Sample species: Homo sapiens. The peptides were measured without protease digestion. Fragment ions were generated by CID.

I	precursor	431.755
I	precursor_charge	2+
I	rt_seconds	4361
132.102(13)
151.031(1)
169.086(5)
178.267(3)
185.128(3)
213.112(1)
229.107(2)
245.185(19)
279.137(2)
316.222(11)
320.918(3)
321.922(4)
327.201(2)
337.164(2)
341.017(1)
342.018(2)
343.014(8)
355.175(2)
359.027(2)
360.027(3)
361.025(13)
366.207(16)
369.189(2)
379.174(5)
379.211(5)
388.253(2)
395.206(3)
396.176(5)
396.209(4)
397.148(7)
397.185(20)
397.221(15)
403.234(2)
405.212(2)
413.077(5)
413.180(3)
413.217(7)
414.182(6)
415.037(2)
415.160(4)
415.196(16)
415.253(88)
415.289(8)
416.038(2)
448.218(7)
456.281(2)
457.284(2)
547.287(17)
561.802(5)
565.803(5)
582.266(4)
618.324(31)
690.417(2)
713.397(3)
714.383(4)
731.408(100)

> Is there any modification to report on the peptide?
No, none.

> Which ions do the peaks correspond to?
132.102 (y1), 245.185 (y2), 316.222 (y3), 415.289 (y4), 690.417 (y6), 448.218 (b4), 547.287 (b5), 618.324 (b6), 731.408 (b7), 713.397 (b7-H2O), 714.383 (b7-NH3), 185.128 (internal AI)

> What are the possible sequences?
TAFQVAII
Confidence: 0.99
Close rivals: none

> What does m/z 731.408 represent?
m/z 731.408, ion b7, the first 7 residues (TAFQVAI), charge 1+.